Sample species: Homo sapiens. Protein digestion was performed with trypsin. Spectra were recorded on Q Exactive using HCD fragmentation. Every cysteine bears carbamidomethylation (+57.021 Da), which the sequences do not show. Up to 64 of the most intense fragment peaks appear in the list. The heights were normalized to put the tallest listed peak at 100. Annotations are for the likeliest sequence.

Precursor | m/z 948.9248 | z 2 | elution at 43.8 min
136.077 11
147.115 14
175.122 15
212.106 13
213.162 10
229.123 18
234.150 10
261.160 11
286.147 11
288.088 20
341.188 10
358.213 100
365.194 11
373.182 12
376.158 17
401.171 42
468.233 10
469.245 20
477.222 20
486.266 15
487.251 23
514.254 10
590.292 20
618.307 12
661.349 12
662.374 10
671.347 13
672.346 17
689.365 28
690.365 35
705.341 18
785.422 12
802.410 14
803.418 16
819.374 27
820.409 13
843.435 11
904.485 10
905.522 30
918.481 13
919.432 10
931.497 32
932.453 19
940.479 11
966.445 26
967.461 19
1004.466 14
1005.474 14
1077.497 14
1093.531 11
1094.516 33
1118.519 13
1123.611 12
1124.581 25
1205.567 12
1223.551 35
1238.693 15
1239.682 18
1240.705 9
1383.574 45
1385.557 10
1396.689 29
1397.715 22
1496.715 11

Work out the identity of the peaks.
147.115: y1 | 229.123: b2 | 261.160: y2 | 286.147: b3 | 288.088: internal DGD | 341.188: y3-17 | 358.213: y3 | 401.171: b4 | 469.245: y4-18 | 487.251: y4 | 514.254: b5 | 618.307: y5 | 705.341: y6 | 819.374: y7 | 966.445: y8 | 1094.516: y9 | 1223.551: y10 | 1383.574: y11

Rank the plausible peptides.
#1 IDGDLCEQFNSMEPNK | 99%